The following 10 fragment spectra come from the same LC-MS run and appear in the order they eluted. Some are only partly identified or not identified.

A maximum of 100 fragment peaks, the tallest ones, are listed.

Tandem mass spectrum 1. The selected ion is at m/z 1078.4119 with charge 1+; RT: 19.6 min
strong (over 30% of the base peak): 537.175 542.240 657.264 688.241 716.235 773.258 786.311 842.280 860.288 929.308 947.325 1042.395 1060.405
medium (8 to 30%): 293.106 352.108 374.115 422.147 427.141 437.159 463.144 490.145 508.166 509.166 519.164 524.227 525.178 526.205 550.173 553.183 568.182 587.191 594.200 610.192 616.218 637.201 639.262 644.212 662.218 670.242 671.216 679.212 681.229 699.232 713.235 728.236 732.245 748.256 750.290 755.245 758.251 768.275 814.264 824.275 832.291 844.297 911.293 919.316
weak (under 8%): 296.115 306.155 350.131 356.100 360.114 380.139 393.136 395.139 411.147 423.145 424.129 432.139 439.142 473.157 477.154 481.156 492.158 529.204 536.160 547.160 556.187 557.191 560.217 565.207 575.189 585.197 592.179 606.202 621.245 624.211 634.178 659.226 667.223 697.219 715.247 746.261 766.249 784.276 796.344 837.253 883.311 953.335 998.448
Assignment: YEEDGGVYF (90%)
Bond coverage: 5 of 8
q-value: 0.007
Measured neutral mass: 1077.405 Da
Peak identities: 293.106: b2, 356.100: EED-H2O internal, 374.115: EED internal, 422.147: b3, 423.145: b3 isotope, 519.164: b4-H2O, 537.175: b4, 542.240: y5, 594.200: b5, 639.262: y6-H2O, 657.264: y6, 732.245: b7-H2O, 750.290: b7, 768.275: y7-H2O, 786.311: y7, 1060.405: parent-H2O

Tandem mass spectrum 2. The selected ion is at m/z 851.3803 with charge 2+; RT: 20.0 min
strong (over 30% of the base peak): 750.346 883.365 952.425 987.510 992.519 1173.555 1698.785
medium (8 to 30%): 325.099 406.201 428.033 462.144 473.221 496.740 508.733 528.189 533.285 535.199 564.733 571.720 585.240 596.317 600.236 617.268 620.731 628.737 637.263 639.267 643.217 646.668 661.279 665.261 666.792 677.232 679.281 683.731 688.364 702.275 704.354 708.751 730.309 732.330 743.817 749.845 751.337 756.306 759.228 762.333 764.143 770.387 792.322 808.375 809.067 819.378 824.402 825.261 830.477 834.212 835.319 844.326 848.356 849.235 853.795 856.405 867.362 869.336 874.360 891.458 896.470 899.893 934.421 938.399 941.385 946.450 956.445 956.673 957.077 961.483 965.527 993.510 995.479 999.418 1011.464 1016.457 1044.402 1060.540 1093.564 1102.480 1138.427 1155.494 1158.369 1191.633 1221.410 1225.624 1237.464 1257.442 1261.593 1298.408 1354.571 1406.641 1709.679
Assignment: no peptide assigned
Measured neutral mass: 1700.746 Da

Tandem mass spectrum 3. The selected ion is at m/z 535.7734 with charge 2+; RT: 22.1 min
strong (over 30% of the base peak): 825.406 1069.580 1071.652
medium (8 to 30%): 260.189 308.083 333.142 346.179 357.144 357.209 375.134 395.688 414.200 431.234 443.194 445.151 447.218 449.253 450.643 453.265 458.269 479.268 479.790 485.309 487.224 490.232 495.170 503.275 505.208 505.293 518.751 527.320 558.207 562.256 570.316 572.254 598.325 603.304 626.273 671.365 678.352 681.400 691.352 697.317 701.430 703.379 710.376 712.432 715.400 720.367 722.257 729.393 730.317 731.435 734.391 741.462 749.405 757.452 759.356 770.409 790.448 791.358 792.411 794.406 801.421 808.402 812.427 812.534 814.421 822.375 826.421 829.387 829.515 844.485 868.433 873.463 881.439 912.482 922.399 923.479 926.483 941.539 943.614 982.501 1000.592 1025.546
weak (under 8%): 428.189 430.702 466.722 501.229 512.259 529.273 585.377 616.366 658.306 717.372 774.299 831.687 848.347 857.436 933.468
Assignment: unassigned
Measured neutral mass: 1069.532 Da

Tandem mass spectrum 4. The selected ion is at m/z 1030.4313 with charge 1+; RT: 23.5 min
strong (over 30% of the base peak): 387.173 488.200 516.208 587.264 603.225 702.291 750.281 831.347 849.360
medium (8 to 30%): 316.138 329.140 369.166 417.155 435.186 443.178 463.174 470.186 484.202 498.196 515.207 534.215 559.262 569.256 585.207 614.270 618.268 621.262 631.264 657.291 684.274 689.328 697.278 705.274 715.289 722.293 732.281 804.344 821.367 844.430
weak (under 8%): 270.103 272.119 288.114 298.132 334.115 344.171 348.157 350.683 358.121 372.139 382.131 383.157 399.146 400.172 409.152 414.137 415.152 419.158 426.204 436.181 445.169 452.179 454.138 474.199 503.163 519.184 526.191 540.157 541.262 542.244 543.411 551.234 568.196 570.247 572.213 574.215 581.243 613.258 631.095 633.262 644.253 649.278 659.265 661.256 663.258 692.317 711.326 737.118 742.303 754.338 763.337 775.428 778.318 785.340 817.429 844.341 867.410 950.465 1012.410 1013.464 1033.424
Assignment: VSEAEADFY (98%)
Bond coverage: 7 of 8
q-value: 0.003
Measured neutral mass: 1029.424 Da
Peak identities: 270.103: SEA-H2O internal, 272.119: AEA internal, 288.114: SEA internal, 316.138: b3, 329.140: y2, 369.166: b4-H2O, 387.173: b4, 417.155: SEAE internal, 463.174: EADF internal, 515.207: y4, 559.262: a6, 569.256: b6-H2O, 587.264: b6, 644.253: y5, 684.274: b7-H2O, 697.278: y6-H2O, 702.291: b7, 715.289: y6, 821.367: a8, 831.347: b8-H2O, 844.341: y7, 849.360: b8, 1012.410: parent-H2O

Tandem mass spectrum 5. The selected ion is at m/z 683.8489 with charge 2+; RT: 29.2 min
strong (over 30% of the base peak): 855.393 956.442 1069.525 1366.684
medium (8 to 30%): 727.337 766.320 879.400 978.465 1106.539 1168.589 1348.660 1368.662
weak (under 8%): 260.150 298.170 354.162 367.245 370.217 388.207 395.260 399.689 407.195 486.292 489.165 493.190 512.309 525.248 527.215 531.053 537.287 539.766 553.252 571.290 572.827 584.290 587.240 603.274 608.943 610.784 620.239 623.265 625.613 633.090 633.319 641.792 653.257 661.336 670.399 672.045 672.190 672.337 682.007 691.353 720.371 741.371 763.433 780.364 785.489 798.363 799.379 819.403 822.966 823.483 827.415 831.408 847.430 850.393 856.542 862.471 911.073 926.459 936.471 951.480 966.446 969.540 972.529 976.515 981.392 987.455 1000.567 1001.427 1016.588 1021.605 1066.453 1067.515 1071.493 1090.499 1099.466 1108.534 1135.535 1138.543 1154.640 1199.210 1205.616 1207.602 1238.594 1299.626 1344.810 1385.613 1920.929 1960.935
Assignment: unassigned
Measured neutral mass: 1365.683 Da

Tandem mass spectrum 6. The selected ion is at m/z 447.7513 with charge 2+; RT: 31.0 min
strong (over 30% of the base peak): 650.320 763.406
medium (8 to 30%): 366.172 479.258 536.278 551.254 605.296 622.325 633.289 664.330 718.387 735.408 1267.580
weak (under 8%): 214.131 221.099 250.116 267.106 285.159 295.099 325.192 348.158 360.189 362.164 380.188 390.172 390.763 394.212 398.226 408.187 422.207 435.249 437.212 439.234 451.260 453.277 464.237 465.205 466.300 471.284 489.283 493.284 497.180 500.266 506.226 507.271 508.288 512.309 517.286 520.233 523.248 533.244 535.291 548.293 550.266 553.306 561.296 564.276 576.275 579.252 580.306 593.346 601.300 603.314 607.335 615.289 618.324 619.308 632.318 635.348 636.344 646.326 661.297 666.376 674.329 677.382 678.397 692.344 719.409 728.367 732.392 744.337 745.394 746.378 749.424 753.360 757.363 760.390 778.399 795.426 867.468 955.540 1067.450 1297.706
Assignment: VEHLGNLL (98%)
Bond coverage: 7 of 7
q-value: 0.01
Measured neutral mass: 893.488 Da
Peak identities: 267.106: EH internal, 325.192: y6-NH3 2+, 348.158: b3-H2O, 366.172: b3, 380.188: EHL internal, 398.226: y7 2+, 422.207: HLGN internal, 437.212: EHLG internal, 439.234: parent-NH3 2+, 451.260: a4, 479.258: b4, 508.288: a5, 512.309: y5-NH3, 536.278: b5, 622.325: a6, 632.318: b6-H2O, 633.289: b6-NH3, 650.320: b6, 666.376: y6, 735.408: a7, 745.394: b7-H2O, 746.378: b7-NH3, 763.406: b7, 778.399: y7-NH3, 795.426: y7

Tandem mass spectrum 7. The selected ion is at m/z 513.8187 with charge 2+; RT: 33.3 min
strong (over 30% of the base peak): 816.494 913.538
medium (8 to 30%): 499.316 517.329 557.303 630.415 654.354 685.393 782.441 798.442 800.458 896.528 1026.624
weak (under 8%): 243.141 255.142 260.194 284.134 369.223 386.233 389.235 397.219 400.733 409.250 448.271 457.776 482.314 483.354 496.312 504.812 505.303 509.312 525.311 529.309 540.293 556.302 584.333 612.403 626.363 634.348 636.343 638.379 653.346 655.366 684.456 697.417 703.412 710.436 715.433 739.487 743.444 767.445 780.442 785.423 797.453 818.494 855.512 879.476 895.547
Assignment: LPWLKEKL (99%)
Bond coverage: 7 of 7
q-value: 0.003
Measured neutral mass: 1025.623 Da
Peak identities: 260.194: y2, 284.134: PW internal, 369.223: a3, 386.233: KEK internal, 389.235: y3, 397.219: b3, 448.271: b7 2+, 499.316: y4-H2O, 504.812: parent-H2O 2+, 505.303: parent-NH3 2+, 517.329: y4, 525.311: PWLK internal, 557.303: WLKE internal, 612.403: y5-H2O, 630.415: y5, 638.379: b5, 654.354: PWLKE internal, 655.366: PWLKE internal isotope, 767.445: b6, 782.441: PWLKEK internal, 816.494: y6, 895.547: b7, 896.528: y7-NH3, 913.538: y7, 1026.624: parent

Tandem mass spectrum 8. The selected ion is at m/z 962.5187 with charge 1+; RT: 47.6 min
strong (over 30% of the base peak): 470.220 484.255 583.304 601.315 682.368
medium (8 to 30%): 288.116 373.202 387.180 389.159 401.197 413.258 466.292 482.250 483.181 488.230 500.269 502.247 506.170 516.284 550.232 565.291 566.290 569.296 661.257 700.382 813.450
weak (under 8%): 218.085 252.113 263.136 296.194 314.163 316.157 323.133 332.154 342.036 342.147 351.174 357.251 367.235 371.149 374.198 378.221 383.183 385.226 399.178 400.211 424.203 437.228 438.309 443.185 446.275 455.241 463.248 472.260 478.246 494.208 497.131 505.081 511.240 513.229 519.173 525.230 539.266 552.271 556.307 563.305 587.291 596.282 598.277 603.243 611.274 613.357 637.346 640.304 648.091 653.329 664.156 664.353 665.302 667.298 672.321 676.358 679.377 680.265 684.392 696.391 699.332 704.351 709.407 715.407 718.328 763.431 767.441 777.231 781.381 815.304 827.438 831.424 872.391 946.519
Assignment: SEAIVTVIM (95%)
Bond coverage: 6 of 8
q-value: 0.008
Measured neutral mass: 961.511 Da
Peak identities: 263.136: y2, 288.116: b3, 314.163: EAI internal, 373.202: a4, 383.183: b4-H2O, 401.197: b4, 463.248: y4, 482.250: b5-H2O, 500.269: b5, 583.304: b6-H2O, 601.315: b6, 682.368: b7-H2O, 700.382: b7, 813.450: b8

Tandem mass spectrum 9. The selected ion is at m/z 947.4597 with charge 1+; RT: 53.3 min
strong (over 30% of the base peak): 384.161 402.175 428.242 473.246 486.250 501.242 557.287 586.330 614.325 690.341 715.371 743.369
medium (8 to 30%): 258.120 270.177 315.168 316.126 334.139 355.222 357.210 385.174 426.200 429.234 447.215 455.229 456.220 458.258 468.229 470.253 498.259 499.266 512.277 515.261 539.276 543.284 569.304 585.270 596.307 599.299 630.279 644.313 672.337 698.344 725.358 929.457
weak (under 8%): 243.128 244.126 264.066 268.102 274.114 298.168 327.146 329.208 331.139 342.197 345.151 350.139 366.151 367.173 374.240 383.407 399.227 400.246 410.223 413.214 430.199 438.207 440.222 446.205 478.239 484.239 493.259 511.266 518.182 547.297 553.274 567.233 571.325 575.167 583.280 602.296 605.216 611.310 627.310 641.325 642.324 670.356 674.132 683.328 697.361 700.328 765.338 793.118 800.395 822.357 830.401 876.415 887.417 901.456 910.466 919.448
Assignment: AWSGVLEW (95%)
Bond coverage: 7 of 7
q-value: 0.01
Measured neutral mass: 946.452 Da
Peak identities: 244.126: SGV internal, 258.120: b2, 270.177: GVL internal, 316.126: y2-H2O, 331.139: WSG internal, 334.139: y2, 342.197: VLE internal, 345.151: b3, 357.210: SGVL internal, 384.161: b4-H2O, 399.227: GVLE internal, 402.175: b4, 430.199: WSGV internal, 447.215: y3, 473.246: a5, 501.242: b5, 586.330: a6, 596.307: b6-H2O, 614.325: b6, 672.337: y6-H2O, 690.341: y6, 715.371: a7, 725.358: b7-H2O, 743.369: b7, 876.415: y7, 929.457: parent-H2O

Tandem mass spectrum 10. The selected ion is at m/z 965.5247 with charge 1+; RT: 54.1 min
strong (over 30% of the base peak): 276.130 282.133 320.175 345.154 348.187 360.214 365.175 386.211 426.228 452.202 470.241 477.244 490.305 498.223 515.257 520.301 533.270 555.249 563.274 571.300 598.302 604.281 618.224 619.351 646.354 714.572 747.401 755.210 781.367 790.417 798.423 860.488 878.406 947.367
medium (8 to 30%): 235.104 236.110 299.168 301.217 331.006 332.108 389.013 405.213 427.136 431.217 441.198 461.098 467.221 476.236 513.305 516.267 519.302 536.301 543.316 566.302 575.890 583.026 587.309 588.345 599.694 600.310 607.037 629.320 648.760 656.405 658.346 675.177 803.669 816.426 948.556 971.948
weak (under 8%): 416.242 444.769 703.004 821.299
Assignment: SFLQGLTSL (95%)
Bond coverage: 6 of 8
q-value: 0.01
Measured neutral mass: 964.517 Da
Peak identities: 235.104: b2, 299.168: LQG internal, 320.175: y3, 348.187: b3, 476.236: b4, 515.257: b5-H2O, 516.267: b5-H2O isotope, 533.270: b5, 600.310: y6-H2O, 629.320: b6-NH3, 646.354: b6, 747.401: b7, 816.426: b8-H2O, 860.488: y8-H2O

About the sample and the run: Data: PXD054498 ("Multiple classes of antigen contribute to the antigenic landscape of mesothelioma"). Material from Homo sapiens was analysed. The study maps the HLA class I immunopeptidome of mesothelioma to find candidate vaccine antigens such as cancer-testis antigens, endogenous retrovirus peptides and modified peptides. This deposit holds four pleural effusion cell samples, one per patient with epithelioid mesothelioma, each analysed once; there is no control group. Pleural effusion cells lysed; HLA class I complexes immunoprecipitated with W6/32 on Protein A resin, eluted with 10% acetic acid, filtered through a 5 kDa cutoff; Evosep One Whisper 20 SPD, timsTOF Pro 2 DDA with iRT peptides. Sample conditions: material: pleural effusion cells; clinical group: epithelioid malignant pleural mesothelioma; extract: HLA class I peptides (W6/32 immunoprecipitation). Proteolytic digestion was not part of the sample preparation. Measured on Bruker Daltonics timsTOF series.